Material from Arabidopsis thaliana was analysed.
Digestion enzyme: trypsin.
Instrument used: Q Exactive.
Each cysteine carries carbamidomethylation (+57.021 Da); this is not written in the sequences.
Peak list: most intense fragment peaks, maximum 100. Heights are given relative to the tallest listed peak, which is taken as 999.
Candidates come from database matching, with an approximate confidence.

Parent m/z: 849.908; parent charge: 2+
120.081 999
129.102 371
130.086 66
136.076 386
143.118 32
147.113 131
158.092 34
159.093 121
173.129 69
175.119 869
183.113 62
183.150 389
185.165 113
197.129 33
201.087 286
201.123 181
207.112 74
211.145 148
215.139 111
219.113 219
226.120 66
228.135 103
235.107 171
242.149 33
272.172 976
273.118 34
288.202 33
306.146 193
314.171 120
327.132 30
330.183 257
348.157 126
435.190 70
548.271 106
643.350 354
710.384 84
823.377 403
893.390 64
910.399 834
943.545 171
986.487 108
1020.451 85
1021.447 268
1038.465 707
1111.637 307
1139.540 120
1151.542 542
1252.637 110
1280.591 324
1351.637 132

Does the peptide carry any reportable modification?
Modifications to report: none.

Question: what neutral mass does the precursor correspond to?
(m/z − 1.00728) × 2 = 1697.801 Da.

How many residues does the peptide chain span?
A total of 15 residues.

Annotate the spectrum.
{"120.081": "immonium F", "175.119": "y1", "910.399": "y8", "1038.465": "y9", "1151.542": "y10", "823.377": "y7", "643.350": "b6-H2O", "1280.591": "y11", "201.087": "internal AE", "1021.447": "y9-NH3", "330.183": "b3-H2O", "219.113": "internal FA", "306.146": "internal SFA", "201.123": "b2", "235.107": "internal SF", "1351.637": "y12", "348.157": "internal FAE", "314.171": "internal AEL", "548.271": "b5", "1020.451": "y9-H2O", "207.112": "internal SF-CO", "435.190": "internal SFAE", "173.129": "a2", "893.390": "y8-NH3", "183.113": "b2-H2O", "273.118": "y2-NH3", "158.092": "y1-NH3", "242.149": "internal LQ"}

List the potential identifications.
ISFAELQSGTNNFDR
Conf.: 0.99
Lower-ranked matches: nothing close